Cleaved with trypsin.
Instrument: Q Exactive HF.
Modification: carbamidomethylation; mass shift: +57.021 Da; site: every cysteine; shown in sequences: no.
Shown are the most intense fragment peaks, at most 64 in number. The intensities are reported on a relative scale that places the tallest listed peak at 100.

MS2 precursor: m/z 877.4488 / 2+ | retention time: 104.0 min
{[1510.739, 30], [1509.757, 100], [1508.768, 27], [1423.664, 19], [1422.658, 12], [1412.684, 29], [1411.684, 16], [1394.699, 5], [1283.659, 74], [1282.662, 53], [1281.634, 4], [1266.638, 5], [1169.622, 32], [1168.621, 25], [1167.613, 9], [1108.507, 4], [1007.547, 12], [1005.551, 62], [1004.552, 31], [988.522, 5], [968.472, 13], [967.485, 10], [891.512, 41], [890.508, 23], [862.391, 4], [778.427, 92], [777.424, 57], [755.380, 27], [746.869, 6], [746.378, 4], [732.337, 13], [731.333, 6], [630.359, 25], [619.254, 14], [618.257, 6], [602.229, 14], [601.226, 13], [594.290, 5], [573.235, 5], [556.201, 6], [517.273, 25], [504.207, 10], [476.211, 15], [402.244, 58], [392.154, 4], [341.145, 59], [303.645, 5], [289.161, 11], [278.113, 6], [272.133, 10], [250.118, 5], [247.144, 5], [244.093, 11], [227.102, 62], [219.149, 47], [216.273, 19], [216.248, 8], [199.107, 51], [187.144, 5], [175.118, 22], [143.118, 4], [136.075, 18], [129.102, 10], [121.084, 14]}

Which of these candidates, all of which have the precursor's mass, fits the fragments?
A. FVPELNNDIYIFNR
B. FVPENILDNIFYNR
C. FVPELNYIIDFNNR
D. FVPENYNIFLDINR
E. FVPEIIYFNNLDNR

D

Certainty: 0.99
Ion assignments:
175.118	y1
289.161	y2
402.244	y3
517.273	y4
630.359	y5
777.424	y6
890.508	y7
1004.552	y8
1167.613	y9
247.144	b2
272.133	y2-NH3
732.337	b6-H2O
219.149	a2
341.145	internal PEN
392.154	internal NYN
504.207	internal PENY
731.333	internal PENYNI
136.075	Y immonium